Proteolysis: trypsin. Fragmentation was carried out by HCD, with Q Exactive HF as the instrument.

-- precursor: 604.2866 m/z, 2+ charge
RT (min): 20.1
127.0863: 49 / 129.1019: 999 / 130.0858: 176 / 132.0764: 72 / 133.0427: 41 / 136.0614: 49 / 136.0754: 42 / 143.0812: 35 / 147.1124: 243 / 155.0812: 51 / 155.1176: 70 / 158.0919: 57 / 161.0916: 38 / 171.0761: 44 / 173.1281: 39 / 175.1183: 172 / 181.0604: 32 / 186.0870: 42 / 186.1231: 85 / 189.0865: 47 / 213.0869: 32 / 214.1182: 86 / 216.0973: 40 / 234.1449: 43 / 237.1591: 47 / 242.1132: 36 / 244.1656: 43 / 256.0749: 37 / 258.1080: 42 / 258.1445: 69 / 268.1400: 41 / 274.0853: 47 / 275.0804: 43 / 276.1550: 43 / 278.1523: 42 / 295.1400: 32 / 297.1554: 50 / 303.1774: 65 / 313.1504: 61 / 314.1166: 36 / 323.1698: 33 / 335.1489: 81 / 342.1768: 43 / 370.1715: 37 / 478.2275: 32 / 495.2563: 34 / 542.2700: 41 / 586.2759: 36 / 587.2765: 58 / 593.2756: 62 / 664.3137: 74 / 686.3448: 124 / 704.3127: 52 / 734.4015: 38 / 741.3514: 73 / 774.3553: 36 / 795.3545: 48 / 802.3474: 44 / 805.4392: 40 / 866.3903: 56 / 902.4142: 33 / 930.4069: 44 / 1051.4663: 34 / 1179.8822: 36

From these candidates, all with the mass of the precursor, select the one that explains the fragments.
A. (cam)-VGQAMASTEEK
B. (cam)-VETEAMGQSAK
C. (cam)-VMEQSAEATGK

Which one? A, (cam)-VGQAMASTEEK.

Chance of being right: 90%
Peak annotations: {"a1": 129.10, "y1-NH3": 130.09, "y1": 147.11, "internal GQ-CO": 158.09, "internal ST-CO": 161.09, "internal ST-H2O": 171.08, "internal GQ": 186.09, "a2": 186.12, "internal ST": 189.09, "b2": 214.12, "y2-H2O": 258.14, "y2": 276.16, "b3": 342.18, "y5": 593.28, "y6": 664.31, "y7": 795.35, "y8": 866.39, "y10": 1051.47}